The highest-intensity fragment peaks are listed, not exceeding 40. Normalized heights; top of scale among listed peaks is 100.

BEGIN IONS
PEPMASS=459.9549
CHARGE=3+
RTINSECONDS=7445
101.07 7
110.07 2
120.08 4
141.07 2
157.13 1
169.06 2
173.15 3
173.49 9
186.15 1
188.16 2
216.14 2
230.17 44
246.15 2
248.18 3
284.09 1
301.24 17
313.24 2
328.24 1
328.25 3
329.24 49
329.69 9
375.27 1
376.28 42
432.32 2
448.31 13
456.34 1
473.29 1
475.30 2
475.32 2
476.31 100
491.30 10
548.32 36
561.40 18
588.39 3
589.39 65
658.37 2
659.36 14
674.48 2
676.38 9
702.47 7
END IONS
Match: (+229.16)-VFLIQGDK(+229.16) [almost certain, 99%]
Chemical formula: C59[13C]8H110N12[15N]2O16 | Monoisotopic mass: 1376.8433 Da | Mass error: -0.3 ppm | Explained intensity: 90% | Cleavages seen: 7 of 7 | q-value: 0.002 | Source protein: Hemopexin (HPX, P50828) | Position in protein: 110-117 | Protein's organism: Sus scrofa | Stretches of unproven order: none
Identified fragments: 101.07 = Imm-Q, 120.08 = Imm-F, 230.17 = intact tag, 246.15 = y2^2, 301.24 = a1, 329.24 = b1, 329.69 = y4-H2O^2, 376.28 = y1, 448.31 = a2, 473.29 = y2-H2O, 476.31 = b2, 491.30 = y2, 548.32 = y3, 561.40 = a3, 589.39 = b3, 658.37 = y4-H2O, 659.36 = y4-NH3, 674.48 = a4, 676.38 = y4, 702.47 = b4

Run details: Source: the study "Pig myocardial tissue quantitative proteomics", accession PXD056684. Organism: Sus scrofa domesticus. Sample conditions: strain: Large White; material: myocardial tissue. The sample was digested using trypsin. Data were collected with HCD fragmentation on Orbitrap Fusion.